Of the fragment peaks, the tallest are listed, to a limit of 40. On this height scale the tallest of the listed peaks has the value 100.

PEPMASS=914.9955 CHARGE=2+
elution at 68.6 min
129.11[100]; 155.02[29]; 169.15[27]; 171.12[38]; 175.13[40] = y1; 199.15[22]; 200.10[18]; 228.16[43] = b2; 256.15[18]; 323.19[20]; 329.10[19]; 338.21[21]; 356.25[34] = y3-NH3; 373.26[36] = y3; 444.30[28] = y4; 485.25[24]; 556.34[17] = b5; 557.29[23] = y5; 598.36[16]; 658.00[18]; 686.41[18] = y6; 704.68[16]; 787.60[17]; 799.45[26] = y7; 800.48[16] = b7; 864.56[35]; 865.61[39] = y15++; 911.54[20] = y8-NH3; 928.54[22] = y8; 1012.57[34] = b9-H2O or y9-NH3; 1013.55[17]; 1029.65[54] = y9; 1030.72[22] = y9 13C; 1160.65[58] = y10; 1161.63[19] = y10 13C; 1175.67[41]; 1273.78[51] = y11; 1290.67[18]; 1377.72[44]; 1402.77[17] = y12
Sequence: VKAQEIMTELEIAPTR
Certainty: near certain
Modified residues: none
Backbone bonds with an ion: 13 of 15
Species: Mycolicibacterium smegmatis
Observed mass: 1827.976 Da

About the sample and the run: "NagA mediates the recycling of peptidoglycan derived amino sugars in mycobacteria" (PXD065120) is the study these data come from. In terms of species, the sample is from Mycolicibacterium smegmatis. Recorded for this sample: material: whole cells; medium: Middlebrook 7H9; time: mid-exponential phase (OD600 0.8); genotype: wild type. Digested with trypsin. Instrument | Orbitrap Fusion. Fragments were measured at unit resolution, so match them within 0.5 m/z.